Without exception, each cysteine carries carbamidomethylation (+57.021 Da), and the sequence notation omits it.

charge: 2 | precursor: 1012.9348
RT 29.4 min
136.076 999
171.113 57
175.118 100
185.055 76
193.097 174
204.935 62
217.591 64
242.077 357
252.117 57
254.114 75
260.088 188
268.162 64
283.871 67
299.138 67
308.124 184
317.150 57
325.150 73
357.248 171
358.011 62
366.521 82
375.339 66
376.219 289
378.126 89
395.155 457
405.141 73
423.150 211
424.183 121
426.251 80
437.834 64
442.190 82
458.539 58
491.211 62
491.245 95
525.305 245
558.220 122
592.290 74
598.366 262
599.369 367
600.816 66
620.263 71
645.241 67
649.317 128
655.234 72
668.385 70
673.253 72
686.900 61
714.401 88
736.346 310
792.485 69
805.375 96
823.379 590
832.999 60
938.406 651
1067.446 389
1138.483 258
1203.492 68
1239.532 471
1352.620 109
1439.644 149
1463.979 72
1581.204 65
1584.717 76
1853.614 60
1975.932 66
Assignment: DSGYYSLTAEN(+0.98)SSGTDTQK
Estimated confidence: firm, 99%
Modifications: deamidation on N11 | Chemical formula: C83H125N21O38 | Calculated monoisotopic mass: 2023.8494 Da | Precursor error: +2.8 ppm | Taxon: Homo sapiens
What each peak is: 376.219 (y3 +TQK), 491.245 (y4 +D), 592.290 (y5 +T), 649.317 (y6 +G), 736.346 (y7 +S), 823.379 (y8 +S), 938.406 (y9 +N(+0.98)), 1067.446 (y10 +E), 1138.483 (y11 +A), 1239.532 (y12 +T), 620.263 (y12²⁺), 1352.620 (y13 +L), 1439.644 (y14 +S), 260.088 (b3 +DSG), 423.150 (b4 +Y), 673.253 (b6 +YS), 805.375 (y8-H2O), 185.055 (b2-H2O), 242.077 (b3-H2O), 405.141 (b4-H2O), 655.234 (b6-H2O), 395.155 (a4), 308.124 (internal SGY), 136.076 (immonium Y)

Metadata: Derived from Homo sapiens. The sample: clinical group: histologically normal; time: adult; material: heart; extract: basic reversed-phase peptide fractionation; method: basic reversed-phase fractionation, LTQ Orbitrap Velos; fraction: 04. Digestion enzyme: trypsin. Fragmentation was done with HCD.